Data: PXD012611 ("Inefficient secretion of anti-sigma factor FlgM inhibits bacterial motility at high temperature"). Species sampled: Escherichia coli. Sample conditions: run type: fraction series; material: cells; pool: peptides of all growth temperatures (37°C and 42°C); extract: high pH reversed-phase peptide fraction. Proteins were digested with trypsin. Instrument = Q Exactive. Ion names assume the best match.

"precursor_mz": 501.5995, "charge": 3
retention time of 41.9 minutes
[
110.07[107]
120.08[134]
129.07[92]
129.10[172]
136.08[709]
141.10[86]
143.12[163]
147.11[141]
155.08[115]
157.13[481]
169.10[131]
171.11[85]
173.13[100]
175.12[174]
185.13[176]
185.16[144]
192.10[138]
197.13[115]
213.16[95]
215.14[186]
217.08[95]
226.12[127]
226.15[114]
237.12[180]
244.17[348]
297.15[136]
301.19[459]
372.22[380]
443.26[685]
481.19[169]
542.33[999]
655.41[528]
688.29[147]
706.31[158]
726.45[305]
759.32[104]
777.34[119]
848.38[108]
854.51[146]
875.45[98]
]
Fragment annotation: 147.11 y1 | 244.17 y2 | 301.19 y3 | 372.22 y4 | 443.26 y5 | 542.33 y6 | 655.41 y7 | 726.45 y8 | 854.51 y10 | 481.19 b4 | 706.31 b7 | 777.34 b8 | 848.38 b9 | 129.10 y1-18 | 226.15 y2-18 | 688.29 b7-18 | 759.32 b8-18 | 237.12 a2 | 129.07 int(AG) | 141.10 int(PA-28) | 143.12 int(VA-28) | 155.08 int(GP) | 157.13 int(AL-28) | 169.10 int(PA) | 171.11 int(VA) | 185.13 int(AL) | 185.16 int(LV-28) | 213.16 int(LV) | 217.08 int(TD) | 226.12 int(PAG) | 297.15 int(PAGA) | 136.08 imm Y
Top candidate: YTDTPAGAALVAAGPK, 99%
Modifications: none
Molecular formula: C67H107N17O22
Monoisotopic mass: 1501.7777 Da
Precursor mass error: -0.7 ppm
Protein match: Phosphoenolpyruvate carboxykinase (ATP) (pckA, Q8X733)
Residues: 524-539
Species: Escherichia coli
Order not shown by the fragments: Y1-T4, P5-A6